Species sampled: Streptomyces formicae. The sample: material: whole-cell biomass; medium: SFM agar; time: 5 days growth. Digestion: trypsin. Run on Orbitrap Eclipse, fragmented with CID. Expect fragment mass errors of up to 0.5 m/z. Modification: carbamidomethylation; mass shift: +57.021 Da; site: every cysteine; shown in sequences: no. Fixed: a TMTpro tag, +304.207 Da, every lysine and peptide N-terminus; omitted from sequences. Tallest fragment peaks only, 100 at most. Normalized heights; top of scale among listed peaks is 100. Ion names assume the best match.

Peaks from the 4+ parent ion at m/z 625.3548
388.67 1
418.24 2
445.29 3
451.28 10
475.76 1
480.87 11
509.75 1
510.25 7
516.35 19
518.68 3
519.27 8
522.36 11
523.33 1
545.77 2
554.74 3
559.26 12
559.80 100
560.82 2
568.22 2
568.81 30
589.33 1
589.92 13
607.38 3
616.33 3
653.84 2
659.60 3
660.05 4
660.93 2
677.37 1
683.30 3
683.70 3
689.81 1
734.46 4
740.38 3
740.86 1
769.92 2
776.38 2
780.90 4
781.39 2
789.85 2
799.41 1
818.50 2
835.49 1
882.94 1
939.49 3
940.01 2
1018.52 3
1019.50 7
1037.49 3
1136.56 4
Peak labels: 451.28 is y1+ | 480.87 is b7++ | 510.25 is y7++ | 516.35 is b8++ | 522.36 is y2+ | 523.33 is y2+ M+1 | 589.92 is b9++ | 740.38 is b12++ | 780.90 is b13-H2O++ | 939.49 is b16++ | 1019.50 is y7+
Putative peptide: DADAVLAAFAETVGEIVAK
Match confidence: 90%
Other possibilities: none close
Modifications: only the fixed ones
Molecular formula: C100[13C]14H186N22[15N]4O35
Matched intensity: 28%
Species: Streptomyces formicae
Precursor neutral mass: 2497.390 Da
Residues the ladder does not order: D1-A7, A10-T12, V13-I16